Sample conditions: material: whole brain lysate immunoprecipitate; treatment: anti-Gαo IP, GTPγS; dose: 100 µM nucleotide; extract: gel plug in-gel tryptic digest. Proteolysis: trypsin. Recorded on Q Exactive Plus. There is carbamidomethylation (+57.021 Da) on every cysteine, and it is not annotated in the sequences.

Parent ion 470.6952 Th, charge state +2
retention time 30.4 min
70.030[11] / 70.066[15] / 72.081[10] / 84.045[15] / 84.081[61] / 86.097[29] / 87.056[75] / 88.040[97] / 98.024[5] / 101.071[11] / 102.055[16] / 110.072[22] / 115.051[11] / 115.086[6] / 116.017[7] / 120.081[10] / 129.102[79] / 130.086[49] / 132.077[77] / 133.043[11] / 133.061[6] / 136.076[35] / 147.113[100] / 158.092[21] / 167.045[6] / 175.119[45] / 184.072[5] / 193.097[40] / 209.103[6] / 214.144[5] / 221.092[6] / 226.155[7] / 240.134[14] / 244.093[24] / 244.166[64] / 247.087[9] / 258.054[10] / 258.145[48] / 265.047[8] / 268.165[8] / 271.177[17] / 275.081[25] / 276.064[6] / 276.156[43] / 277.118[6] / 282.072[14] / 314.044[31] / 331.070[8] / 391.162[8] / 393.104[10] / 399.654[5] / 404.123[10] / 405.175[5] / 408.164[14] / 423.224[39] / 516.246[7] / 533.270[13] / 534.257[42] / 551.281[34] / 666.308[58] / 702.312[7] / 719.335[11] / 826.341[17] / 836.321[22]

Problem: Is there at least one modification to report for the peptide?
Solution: Negative.

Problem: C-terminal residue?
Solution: K (lysine).

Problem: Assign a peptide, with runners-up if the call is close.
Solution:
  NCDQFEK, firm

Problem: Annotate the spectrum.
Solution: 84.045 (E-H2O immonium), 84.081 (K-NH3 immonium), 87.056 (a1), 88.040 (D immonium), 101.071 (Q immonium), 102.055 (E immonium), 120.081 (F immonium), 129.102 (y1-H2O), 130.086 (y1-NH3), 133.043 (C(cam) immonium), 147.113 (y1), 247.087 (a2), 258.054 (b2-NH3), 258.145 (y2-H2O), 275.081 (b2), 276.156 (y2), 391.162 (internal DQF), 404.123 (internal CDQ), 405.175 (internal QFE), 423.224 (y3), 533.270 (y4-H2O), 534.257 (y4-NH3), 551.281 (y4), 666.308 (y5), 826.341 (y6)

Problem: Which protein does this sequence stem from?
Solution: Albumin (ALB, P02769, Bos taurus), residues 414 to 420.

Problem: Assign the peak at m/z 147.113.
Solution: The peak at m/z 147.113 belongs to y1, i.e. the last residue (K), charge 1+.

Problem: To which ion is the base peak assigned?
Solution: The peak at m/z 147.113 is y1: the last residue (K), charge 1+.

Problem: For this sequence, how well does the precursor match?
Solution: Theoretical m/z 470.6951; mass error +0.2 ppm.